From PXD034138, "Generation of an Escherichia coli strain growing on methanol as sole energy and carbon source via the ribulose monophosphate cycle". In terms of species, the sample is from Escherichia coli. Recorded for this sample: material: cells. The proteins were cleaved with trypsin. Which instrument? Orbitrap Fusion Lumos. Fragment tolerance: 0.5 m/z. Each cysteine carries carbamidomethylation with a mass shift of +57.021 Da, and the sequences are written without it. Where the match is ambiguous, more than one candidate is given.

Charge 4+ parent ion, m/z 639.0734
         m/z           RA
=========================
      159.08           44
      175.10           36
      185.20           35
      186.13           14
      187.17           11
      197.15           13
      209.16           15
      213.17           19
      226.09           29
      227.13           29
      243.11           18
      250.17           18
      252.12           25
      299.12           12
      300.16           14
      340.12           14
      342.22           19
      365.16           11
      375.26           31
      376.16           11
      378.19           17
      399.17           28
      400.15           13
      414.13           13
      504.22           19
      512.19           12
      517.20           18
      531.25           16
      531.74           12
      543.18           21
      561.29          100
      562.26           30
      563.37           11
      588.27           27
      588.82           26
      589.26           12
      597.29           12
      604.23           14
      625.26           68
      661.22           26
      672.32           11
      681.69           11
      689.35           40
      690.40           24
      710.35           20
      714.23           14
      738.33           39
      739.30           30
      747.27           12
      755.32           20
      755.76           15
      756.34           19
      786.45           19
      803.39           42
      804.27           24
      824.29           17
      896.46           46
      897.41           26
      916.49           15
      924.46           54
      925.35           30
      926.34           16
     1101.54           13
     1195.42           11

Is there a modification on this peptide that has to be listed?
No, nothing to report.

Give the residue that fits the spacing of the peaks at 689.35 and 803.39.
Subtraction gives 114.04, which matches the residue mass of asparagine (N) (114.04).

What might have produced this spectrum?
- NQRPELWHNYNGQINKGESIR [0.99]

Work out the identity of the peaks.
- y1, 175.10
- y3, 375.26
- y4, 504.22
- y5, 561.29
- y6, 689.35
- y7, 803.39
- y8, 916.49
- y10, 1101.54
- b2, 243.11
- b3, 399.17
- b5, 625.26
- b6, 738.33
- b7, 924.46
- b8++, 531.25
- b9++, 588.27
- b12++, 755.32
- y6-NH3, 672.32
- b2-NH3, 226.09
- a5, 597.29
- a6, 710.35
- a7, 896.46
- W immonium, 159.08
- y3 13C, 376.16
- y5 13C, 562.26
- y7 13C, 804.27
- b7 13C, 925.35

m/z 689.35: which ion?
m/z: 689.35 | Ion: y6 | Description: the last 6 residues (KGESIR), charge 1+

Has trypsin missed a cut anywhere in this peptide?
The chain stayed uncut after K16, which makes 1.